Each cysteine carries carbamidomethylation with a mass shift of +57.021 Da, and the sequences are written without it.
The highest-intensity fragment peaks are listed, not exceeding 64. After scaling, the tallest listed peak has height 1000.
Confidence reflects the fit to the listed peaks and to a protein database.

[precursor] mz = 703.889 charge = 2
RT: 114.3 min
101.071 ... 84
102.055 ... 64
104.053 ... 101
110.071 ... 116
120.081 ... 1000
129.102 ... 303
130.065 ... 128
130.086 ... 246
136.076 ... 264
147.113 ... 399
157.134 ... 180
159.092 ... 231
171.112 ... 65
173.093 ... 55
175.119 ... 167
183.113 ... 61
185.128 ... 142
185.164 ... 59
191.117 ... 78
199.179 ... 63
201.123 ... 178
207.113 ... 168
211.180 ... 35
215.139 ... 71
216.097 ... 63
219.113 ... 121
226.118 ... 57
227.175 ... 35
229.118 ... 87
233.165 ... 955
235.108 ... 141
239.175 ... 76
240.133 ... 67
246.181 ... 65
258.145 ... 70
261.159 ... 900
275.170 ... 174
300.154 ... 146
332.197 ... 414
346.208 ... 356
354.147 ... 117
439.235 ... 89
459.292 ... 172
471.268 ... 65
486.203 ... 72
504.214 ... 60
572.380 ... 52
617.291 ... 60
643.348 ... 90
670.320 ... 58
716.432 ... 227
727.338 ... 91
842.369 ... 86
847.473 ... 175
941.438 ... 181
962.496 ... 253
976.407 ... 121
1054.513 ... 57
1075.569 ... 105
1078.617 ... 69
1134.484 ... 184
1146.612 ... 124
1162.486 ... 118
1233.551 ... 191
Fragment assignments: 147.113 y1 +K, 275.170 y3 +GA, 346.208 y4 +A, 459.292 y5 +I, 572.380 y6 +L, 716.432 y8 +GS, 847.473 y9 +M, 962.496 y10 +D, 1075.569 y11 +L, 1146.612 y12 +A, 261.159 b2 +LF, 332.197 b3 +A, 129.102 y1-H2O, 130.086 y1-NH3, 201.123 y2-NH3, 258.145 y3-NH3, 233.165 a2, 157.134 AL-CO internal, 185.128 AL internal, 191.117 FA-CO internal, 199.179 LI-CO internal, 219.113 FA internal, 227.175 LI internal, 229.118 LD internal, 300.154 ALD internal, 104.053 imm. M, 120.081 imm. F
What it could be:
#1 LFALDMGSLIAGAK, probability 0.99
Modified residues: none | Formula: C64H107N15O18S | Theoretical neutral mass: 1405.7639 Da | Bond coverage: 10 of 13 | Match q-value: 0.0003

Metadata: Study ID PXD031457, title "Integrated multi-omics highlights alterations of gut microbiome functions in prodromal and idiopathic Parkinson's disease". Proteolysis was carried out with trypsin. Instrument of acquisition: Q Exactive HF.